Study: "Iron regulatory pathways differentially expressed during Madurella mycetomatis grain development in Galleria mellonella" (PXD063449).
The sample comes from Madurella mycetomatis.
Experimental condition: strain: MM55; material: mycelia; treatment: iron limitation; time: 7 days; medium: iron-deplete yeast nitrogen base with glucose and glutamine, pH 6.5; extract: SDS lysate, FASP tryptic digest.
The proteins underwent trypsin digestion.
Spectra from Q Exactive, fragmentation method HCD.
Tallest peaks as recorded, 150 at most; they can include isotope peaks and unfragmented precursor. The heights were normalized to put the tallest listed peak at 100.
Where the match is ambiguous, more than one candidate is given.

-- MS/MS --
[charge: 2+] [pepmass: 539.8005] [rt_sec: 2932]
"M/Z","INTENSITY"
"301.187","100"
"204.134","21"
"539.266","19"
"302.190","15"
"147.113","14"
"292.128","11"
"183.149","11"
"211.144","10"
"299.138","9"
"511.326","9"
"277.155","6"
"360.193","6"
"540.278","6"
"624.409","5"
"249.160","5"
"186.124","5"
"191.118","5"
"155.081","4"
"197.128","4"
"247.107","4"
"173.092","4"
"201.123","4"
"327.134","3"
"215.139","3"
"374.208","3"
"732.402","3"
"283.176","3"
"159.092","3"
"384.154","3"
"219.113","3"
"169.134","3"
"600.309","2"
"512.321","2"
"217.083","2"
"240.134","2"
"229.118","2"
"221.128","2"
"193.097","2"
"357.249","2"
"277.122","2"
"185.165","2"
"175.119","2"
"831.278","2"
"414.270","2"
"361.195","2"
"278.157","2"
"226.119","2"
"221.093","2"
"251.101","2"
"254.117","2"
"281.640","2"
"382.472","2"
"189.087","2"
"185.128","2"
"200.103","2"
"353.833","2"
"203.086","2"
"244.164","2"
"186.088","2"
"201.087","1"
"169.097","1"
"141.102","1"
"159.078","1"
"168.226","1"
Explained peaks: 147.113 [y1+], 204.134 [y2+], 301.187 [y3+], 414.270 [y4+], 511.326 [y5+], 624.409 [y6+], 292.128 [b3+], 186.124 [y2-H2O+], 283.176 [y3-H2O+], 155.081 [PG internal], 183.149 [LP-CO internal], 193.097 [GY-CO internal], 211.144 [LP internal], 221.093 [GY internal], 249.160 [YL-CO internal], 277.155 [YL internal], 299.138 [YY-CO internal], 327.134 [YY internal], 374.208 [YLP internal], 384.154 [GYY internal], 278.157 [YL internal M+1], 302.190 [y3+ M+1]
Match: AGYYLPIPGK, confident, 99%
Calculated monoisotopic mass: 1077.5859 Da
Precursor error: +0.5 ppm
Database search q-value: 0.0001
Organism: Madurella mycetomatis
Precursor neutral mass: 1077.586 Da